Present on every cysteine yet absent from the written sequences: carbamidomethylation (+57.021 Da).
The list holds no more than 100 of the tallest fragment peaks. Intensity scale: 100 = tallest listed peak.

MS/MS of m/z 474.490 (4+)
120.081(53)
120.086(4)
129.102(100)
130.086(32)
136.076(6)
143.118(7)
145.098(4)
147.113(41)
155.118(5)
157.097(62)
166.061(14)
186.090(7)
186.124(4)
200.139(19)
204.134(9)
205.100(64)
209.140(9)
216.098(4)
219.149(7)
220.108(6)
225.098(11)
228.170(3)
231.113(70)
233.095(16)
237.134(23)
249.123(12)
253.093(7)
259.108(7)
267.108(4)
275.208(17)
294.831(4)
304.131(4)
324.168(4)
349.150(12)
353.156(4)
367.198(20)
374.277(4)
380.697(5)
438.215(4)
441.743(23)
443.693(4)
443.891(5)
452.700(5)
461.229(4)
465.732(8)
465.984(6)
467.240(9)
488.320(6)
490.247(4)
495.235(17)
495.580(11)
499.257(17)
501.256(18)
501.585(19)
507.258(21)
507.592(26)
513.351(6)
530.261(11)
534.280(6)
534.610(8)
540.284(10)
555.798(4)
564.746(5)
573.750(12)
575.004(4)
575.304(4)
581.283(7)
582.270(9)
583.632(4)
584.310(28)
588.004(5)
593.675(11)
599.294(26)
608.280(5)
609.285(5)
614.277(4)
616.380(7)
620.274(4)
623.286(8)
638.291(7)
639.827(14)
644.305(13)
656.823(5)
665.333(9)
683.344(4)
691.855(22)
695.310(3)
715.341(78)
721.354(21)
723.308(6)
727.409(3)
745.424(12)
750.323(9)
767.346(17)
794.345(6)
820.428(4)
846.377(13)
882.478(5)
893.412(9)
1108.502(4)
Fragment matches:
- y1 +K, 147.11
- y2 +K, 275.21
- y3 +V, 374.28
- y4 +N, 488.32
- y5 +Q, 616.38
- y6 +E, 745.42
- y7 +H, 882.48
- y7²⁺, 441.74
- y7³⁺, 294.83
- y8²⁺ +D, 499.26
- y9²⁺ +L, 555.80
- y10²⁺ +G, 584.31
- y12²⁺ +SQ, 691.86
- y13³⁺ +H, 507.26
- y13⁴⁺, 380.70
- y14³⁺ +V, 540.28
- y1-H2O, 129.10
- y1-NH3, 130.09
- y6-H2O, 727.41
- y8-H2O²⁺, 490.25
- y10-H2O²⁺, 575.30
- y11-NH3²⁺, 639.83
- y12-NH3²⁺, 683.34
- b2-H2O, 259.11
- b4-H2O, 495.24
- b5-H2O, 582.27
- b7-H2O, 767.35
- b12-H2O²⁺, 695.31
- a2, 249.12
- VHS internal, 324.17
- HSQ internal, 353.16
- immonium F, 120.08
- y13³⁺ iso1, 507.59
Peptide call: EFVHSQGLDHEQNVKK
Confidence: very strong, 99%
Other contenders: nothing close
Monoisotopic mass: 1893.9333 Da
Explained intensity: 40%
Protein: Eukaryotic translation initiation factor 3 subunit M (LOC113508254, A0A7E5X1G5)
Protein's organism: Trichoplusia ni
Stretches of unproven order: E1-F2, S5-Q6

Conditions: In terms of species, the sample is from Trichoplusia ni. The sample: strain: High Five cells; material: purified recombinant human UBR4/KCMF1/CALM1 complex with copurified insect proteins; extract: HisTrap affinity and size-exclusion purification. The proteins had been digested by trypsin. These are HCD spectra acquired on Orbitrap Exploris 480.